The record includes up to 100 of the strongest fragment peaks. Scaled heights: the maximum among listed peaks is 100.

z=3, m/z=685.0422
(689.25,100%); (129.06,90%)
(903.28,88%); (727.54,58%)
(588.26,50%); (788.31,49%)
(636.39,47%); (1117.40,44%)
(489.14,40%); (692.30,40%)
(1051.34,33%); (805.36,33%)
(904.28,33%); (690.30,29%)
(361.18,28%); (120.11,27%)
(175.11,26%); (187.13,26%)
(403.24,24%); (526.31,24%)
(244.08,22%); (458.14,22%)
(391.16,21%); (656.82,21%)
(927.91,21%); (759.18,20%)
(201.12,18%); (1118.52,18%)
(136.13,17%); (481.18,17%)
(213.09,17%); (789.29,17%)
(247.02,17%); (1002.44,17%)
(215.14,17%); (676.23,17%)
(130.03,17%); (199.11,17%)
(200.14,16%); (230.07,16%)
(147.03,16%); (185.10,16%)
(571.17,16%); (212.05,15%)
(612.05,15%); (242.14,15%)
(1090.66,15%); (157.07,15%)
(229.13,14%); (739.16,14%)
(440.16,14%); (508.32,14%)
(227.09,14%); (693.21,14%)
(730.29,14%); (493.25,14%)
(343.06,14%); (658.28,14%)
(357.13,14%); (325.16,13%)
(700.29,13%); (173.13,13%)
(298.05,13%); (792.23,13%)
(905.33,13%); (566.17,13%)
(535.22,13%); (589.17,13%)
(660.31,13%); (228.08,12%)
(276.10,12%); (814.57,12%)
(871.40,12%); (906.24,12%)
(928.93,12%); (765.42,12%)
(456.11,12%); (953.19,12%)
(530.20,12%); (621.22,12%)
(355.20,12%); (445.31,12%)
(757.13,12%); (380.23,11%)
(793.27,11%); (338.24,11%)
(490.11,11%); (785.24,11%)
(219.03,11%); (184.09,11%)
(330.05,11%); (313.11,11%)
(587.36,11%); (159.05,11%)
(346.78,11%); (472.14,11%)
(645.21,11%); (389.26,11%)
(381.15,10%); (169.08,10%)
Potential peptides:
- LAKPAPNLMDVDVTVQSVR: 0.99
Modifications: none
Elemental formula: C89H153N25O28S
Error: +0.5 ppm
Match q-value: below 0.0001
Protein: U4/U6 small nuclear ribonucleoprotein Prp31 (Prp31, Q9VUM1)
Location: 39-57
Species: Drosophila melanogaster
Neutral mass: 2052.105 Da
Residues whose order the peaks leave open: L1-K3, P4-A5, P6-N7, S17-V18
Identified fragments: 175.11: y(1); 313.11: b(3); 343.06: y(3)-H2O; 346.78: b(7)++; 361.18: y(3); 403.24: b(8)++; 472.14: y(4)-NH3; 481.18: b(5); 489.14: y(4); 490.11: y(4) M+1; 526.31: b(10)++; 571.17: y(5)-NH3; 588.26: y(5); 589.17: y(5) M+1; 689.25: y(6); 690.30: y(6) M+1; 692.30: b(7); 693.21: b(7) M+1; 788.31: y(7); 789.29: y(7) M+1; 805.36: b(8); 903.28: y(8); 904.28: y(8) M+1; 1002.44: y(9); 1051.34: b(10); 1117.40: y(10); 1118.52: y(10) M+1

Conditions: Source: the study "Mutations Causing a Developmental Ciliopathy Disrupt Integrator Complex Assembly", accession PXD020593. The study covers Drosophila melanogaster and Homo sapiens. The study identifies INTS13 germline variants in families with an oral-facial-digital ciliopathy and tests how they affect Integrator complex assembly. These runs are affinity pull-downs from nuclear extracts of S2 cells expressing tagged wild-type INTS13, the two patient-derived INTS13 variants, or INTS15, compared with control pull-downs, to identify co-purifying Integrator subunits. Conditions of this sample: strain: S2. The digest was prepared with trypsin. MS/MS acquired on Orbitrap Fusion. Fragments were measured at unit resolution, so match them within 0.5 m/z.